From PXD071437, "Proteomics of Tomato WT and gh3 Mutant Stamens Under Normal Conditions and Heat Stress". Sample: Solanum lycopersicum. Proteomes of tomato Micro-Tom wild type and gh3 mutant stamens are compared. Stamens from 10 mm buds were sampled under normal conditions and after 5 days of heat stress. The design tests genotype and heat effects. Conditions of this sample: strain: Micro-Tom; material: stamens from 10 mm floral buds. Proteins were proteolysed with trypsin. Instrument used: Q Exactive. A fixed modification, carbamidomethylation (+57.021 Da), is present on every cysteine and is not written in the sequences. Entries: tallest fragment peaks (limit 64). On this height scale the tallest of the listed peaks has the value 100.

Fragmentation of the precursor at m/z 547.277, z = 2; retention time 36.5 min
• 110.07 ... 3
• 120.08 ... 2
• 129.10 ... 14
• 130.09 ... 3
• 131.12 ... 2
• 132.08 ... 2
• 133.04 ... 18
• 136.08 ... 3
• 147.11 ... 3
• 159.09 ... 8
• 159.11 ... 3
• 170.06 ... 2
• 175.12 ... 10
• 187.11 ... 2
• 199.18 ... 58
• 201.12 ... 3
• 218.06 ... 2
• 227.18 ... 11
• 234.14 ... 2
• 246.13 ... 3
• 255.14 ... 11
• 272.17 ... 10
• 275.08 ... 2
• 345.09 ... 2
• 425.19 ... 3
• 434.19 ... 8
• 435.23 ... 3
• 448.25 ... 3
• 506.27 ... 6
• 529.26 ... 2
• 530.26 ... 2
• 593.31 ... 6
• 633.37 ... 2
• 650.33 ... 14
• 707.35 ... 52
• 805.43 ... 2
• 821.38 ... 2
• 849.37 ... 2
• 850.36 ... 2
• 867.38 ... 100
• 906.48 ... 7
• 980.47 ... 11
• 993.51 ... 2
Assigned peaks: 175.12 = y1; 272.17 = y2; 435.23 = y3; 506.27 = y4; 593.31 = y5; 650.33 = y6; 707.35 = y7; 867.38 = y8; 434.19 = y8^2+; 980.47 = y9; 227.18 = b2; 255.14 = y2-17; 849.37 = y8-18; 850.36 = y8-17; 425.19 = y8-18^2+; 199.18 = a2; 218.06 = internal CG; 275.08 = internal CGG; 133.04 = Imm-C(cam); 136.08 = Imm-Y
Best match: IICGGSAYPR, 0.65; else LICGGSAYPR, 0.35
Leucine and isoleucine cannot be told apart here.
Precursor neutral mass: 1092.539 Da